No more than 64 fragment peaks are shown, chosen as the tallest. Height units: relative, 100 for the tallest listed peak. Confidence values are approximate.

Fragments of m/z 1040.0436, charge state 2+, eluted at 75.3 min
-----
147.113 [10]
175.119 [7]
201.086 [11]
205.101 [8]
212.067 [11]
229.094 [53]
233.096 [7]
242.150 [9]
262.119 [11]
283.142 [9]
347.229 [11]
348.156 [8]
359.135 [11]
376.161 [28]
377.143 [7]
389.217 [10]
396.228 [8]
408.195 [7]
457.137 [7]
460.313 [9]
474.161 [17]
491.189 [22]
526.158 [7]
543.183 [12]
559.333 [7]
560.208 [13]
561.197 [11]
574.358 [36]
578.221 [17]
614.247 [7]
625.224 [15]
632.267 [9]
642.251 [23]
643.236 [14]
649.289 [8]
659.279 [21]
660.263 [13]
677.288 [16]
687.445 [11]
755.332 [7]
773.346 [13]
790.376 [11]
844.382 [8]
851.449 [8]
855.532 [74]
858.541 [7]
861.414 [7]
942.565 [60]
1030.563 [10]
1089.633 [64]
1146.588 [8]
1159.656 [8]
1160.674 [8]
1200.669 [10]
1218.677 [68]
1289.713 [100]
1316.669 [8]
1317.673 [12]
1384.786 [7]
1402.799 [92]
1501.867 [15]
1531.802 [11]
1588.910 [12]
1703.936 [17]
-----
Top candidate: NNFDSVLAEFSPAINLTVK
Confidence in the match: firm
Chemical formula: C94H147N23O30 | Precursor mass error: +2.0 ppm | Intensity explained: 79% | Cleavages seen: 15 of 18 | Protein: Photorhabdus luminescens subsp. laumondii TTO1 complete genome segment 12/17 (plu3262, Q7N240) | Residues: 61-79 | Species: Photorhabdus laumondii | Observed mass: 2078.073 Da | Residues the ladder does not order: P12-A13, T17-V18
Fragment matches: 147.113 (y1), 347.229 (y3), 460.313 (y4), 574.358 (y5), 687.445 (y6), 855.532 (y8), 942.565 (y9), 1089.633 (y10), 1218.677 (y11), 1289.713 (y12), 1402.799 (y13), 1501.867 (y14), 1588.910 (y15), 1703.936 (y16), 229.094 (b2), 376.161 (b3), 491.189 (b4), 578.221 (b5), 677.288 (b6), 790.376 (b7), 861.414 (b8), 1200.669 (y11-H2O), 1384.786 (y13-H2O), 212.067 (b2-NH3), 359.135 (b3-NH3), 474.161 (b4-NH3), 560.208 (b5-H2O), 561.197 (b5-NH3), 659.279 (b6-H2O), 660.263 (b6-NH3), 773.346 (b7-NH3), 844.382 (b8-NH3), 649.289 (a6), 201.086 (int AE), 262.119 (int NF), 348.156 (int AEF), 377.143 (int NFD), 396.228 (int PAIN)

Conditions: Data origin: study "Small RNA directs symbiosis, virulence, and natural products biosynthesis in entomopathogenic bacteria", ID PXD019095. Material from Photorhabdus laumondii was analysed. enzyme=trypsin. Source instrument: Q Exactive.